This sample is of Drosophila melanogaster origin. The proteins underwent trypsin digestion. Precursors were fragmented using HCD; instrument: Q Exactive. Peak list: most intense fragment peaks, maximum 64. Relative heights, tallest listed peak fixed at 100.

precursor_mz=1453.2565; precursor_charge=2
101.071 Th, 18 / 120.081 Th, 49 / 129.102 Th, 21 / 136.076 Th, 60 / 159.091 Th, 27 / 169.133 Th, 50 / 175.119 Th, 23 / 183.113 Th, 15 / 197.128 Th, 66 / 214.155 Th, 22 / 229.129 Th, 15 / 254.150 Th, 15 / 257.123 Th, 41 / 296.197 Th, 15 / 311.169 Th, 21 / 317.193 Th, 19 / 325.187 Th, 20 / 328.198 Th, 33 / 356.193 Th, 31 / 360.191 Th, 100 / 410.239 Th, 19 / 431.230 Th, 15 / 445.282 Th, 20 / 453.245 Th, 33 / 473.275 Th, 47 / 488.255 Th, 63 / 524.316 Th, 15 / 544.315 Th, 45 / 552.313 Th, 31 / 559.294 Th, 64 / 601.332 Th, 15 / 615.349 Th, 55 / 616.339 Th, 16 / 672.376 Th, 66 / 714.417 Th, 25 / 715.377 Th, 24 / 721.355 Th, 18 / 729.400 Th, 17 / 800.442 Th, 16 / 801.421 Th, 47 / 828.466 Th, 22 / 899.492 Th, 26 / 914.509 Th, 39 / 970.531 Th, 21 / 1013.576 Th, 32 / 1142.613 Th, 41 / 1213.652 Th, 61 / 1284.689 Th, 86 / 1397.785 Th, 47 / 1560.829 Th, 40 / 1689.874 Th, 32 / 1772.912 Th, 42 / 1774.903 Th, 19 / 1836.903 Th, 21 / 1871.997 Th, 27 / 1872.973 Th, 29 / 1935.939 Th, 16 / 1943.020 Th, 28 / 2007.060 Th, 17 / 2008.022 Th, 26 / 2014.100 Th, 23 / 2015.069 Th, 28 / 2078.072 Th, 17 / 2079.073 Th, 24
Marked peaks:
y1 175.119
y3 317.193
y4 431.230
y5 488.255
y6 559.294
y7 672.376
y8 801.421
y9 914.509
y10 1013.576
y11 1142.613
y12 1213.652
y13 1284.689
y14 1397.785
y15 1560.829
y16 1689.874
y17 1836.903
y20 2078.072
b5 356.193
b6 453.245
b7 552.313
b8 715.377
b9 828.466
b10 899.492
b11 970.531
y2-NH3 229.129
y17-CH4SO 1772.912
y19-CH4SO 1943.020
a2 129.102
a5 328.198
a7 524.316
internal-PV-CO 169.133
internal-PV 197.128
internal-NAA 257.123
internal-GAPV 325.187
internal-PVY 360.191
internal-PVYL 473.275
internal-PVYLA 544.315
internal-PVYLAA 615.349
imm Y 136.076
y20 isotope 2079.073
Proposed sequence: VGAGAPVYLAAVM[+15.9949]EYLAAEVLELAGNAAR
Est. probability: 0.99
Modified residues: oxidation on M13 | Chemical formula: C130H209N33O40S | Calculated mass: 2904.5055 Da | Precursor error: -2.4 ppm | Bonds covered: 23 of 28 | Order taken from the database: V1-A5